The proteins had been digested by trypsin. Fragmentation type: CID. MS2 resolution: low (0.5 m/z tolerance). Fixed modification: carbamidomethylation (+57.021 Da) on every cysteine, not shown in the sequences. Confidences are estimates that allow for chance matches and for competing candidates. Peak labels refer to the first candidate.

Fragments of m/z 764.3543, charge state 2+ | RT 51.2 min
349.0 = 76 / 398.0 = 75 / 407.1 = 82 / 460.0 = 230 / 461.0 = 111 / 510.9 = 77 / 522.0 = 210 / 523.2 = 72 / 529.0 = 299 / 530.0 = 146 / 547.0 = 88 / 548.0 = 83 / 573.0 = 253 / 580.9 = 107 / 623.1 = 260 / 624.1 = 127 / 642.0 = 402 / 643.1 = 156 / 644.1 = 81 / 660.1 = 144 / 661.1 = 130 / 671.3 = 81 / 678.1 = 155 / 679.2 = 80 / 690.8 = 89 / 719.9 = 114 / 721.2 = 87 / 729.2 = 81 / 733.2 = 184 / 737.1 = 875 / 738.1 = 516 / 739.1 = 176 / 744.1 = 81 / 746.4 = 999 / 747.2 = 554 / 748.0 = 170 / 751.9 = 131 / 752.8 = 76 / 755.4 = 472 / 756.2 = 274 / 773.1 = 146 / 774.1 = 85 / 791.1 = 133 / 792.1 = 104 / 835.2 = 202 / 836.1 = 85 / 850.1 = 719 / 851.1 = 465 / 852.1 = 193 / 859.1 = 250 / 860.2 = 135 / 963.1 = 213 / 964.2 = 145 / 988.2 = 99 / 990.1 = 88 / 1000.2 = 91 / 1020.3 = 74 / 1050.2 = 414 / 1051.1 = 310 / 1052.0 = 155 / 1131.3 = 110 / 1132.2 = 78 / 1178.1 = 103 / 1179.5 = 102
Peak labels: 407.1 [y3] | 522.0 [y4] | 623.1 [y5] | 737.1 [y6] | 850.1 [y7] | 963.1 [y8] | 1050.2 [y9] | 671.3 [y11²⁺] | 678.1 [b6] | 791.1 [b7] | 460.0 [b4-H2O] | 547.0 [b5-H2O] | 660.1 [b6-H2O] | 773.1 [b7-H2O] | 988.2 [b9-H2O] | 755.4 [p-H2O²⁺] | 523.2 [y4 13C] | 624.1 [y5 13C] | 679.2 [b6 13C] | 738.1 [y6 13C] | 774.1 [b7-H2O 13C] | 851.1 [y7 13C] | 964.2 [y8 13C] | 1051.1 [y9 13C]
Best hit: EGYQSLLNTDMEK
Posterior probability: 0.99
Modified residues: none
Formula: C64H102N16O25S
Theoretical neutral mass: 1526.6923 Da
Explained intensity: 47%
Backbone bonds with an ion: 8 of 12
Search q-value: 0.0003
Neutral mass: 1526.694 Da
Residues the ladder does not order: E1-G2, Y3-Q4, M11-K13